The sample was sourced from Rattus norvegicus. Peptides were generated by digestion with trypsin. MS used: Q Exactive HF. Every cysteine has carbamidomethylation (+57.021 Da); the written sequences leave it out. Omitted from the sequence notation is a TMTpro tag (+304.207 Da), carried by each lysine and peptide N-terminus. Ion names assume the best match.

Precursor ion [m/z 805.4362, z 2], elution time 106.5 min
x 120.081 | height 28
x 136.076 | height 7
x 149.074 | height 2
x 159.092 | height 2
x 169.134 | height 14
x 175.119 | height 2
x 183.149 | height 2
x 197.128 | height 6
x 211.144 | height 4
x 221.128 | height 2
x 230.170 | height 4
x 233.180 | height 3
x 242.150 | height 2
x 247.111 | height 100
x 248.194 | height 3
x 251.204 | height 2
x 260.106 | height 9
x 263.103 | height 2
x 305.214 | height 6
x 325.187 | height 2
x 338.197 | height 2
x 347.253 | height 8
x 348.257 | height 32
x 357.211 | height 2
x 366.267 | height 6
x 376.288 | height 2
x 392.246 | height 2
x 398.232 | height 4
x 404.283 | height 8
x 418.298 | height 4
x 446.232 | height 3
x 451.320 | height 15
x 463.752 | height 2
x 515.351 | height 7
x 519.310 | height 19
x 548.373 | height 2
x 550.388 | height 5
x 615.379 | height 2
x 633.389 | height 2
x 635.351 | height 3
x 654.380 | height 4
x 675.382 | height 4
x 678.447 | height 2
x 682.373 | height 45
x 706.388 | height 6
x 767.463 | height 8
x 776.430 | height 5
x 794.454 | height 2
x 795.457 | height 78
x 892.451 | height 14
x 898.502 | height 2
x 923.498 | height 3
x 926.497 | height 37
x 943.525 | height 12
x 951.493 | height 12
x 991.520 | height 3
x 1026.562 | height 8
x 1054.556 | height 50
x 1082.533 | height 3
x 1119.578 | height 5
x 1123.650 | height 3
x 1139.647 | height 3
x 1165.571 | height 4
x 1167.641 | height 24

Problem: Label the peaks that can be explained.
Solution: 136.076 (imm Y) | 169.134 (internal-PV-CO) | 183.149 (internal-LP-CO) | 197.128 (internal-PV) | 211.144 (internal-LP) | 242.150 (internal-QL) | 247.111 (y2) | 260.106 (internal-MQ) | 305.214 (cleaved tag) | 376.288 (a1) | 404.283 (b1) | 519.310 (b2) | 654.380 (a3) | 682.373 (b3) | 767.463 (a4) | 795.457 (b4) | 898.502 (a5) | 926.497 (b5) | 1026.562 (a6) | 1054.556 (b6) | 1139.647 (a7) | 1167.641 (b7)

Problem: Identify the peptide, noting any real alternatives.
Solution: VDYIMQLPVPM (almost certain)

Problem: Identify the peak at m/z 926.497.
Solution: m/z 926.497 is assigned as b5, that is, the first 5 residues (VDYIM), charge 1+.